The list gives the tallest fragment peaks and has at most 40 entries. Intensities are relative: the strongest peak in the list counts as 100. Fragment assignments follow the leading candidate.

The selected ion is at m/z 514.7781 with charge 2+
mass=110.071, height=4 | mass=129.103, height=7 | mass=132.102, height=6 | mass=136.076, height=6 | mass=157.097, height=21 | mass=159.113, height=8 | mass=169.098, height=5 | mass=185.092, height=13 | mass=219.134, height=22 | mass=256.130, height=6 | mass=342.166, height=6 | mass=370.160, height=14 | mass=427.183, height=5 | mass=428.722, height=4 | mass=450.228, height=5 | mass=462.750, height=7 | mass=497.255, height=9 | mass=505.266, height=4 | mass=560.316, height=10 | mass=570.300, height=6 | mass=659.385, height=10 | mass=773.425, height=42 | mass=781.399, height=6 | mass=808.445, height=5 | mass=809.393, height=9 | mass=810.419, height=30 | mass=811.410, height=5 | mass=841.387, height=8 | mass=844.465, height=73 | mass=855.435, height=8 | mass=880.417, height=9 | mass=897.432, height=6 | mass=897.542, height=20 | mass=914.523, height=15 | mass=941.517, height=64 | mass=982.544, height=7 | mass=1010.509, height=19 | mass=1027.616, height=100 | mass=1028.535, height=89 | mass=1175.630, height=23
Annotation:
mz,ion
132.102,y1
219.134,y2
560.316,y5
659.385,y6
773.425,y7
844.465,y8
941.517,y9
185.092,b2
256.130,b3
810.419,b8
462.750,y9-NH3++
157.097,a2
169.098,PA internal
Leading candidate: SPANVRGQSL
Estimated confidence: 99%
Modified residues: none
Error: +0.6 ppm
Intensity explained: 43%
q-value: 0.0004
Measured neutral mass: 1027.542 Da
Stretches of unproven order: R6-Q8

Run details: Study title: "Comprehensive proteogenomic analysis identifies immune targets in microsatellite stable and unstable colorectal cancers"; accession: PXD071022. The biological source of the sample is Homo sapiens. The sample: material: primary tumor tissue (colon); clinical group: colorectal adenocarcinoma; extract: HLA class I peptides (W6/32 immunoprecipitation). Was there a digestion step? No, the peptides were measured without protease treatment. What were the spectra measured on? Orbitrap Ascend.